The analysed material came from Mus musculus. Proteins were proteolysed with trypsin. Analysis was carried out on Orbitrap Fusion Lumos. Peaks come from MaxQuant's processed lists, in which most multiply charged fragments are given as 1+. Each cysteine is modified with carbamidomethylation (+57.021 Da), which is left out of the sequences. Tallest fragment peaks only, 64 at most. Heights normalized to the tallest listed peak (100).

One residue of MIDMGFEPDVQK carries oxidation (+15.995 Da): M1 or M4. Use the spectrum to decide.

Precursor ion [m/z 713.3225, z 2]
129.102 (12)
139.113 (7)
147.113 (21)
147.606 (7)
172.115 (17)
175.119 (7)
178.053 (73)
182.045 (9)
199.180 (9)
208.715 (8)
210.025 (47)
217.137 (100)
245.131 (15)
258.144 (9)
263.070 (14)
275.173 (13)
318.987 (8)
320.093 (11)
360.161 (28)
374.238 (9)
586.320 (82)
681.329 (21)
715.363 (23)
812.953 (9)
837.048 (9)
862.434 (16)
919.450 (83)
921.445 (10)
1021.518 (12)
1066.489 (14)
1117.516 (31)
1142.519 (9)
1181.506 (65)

Site: M4. Peptide: MIDM(ox)GFEPDVQK. The assignment to M4 agrees with b2 at 245.131, b3 at 360.161 and y10 at 1181.506, while the assignment to M1 does not.

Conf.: very strong, 99%
Marked peaks:
y1-H2O: 129.10
y1: 147.11
a2: 217.14
b2: 245.13
y2-NH3: 258.14
int. DM(ox): 263.07
y2: 275.17
int. DM(ox)G: 320.09
b3: 360.16
y3: 374.24
y5: 586.32
precursor-CH4SO++: 681.33
y6: 715.36
y7: 862.43
y8: 919.45
y9: 1066.49
y10-CH4SO: 1117.52
y10: 1181.51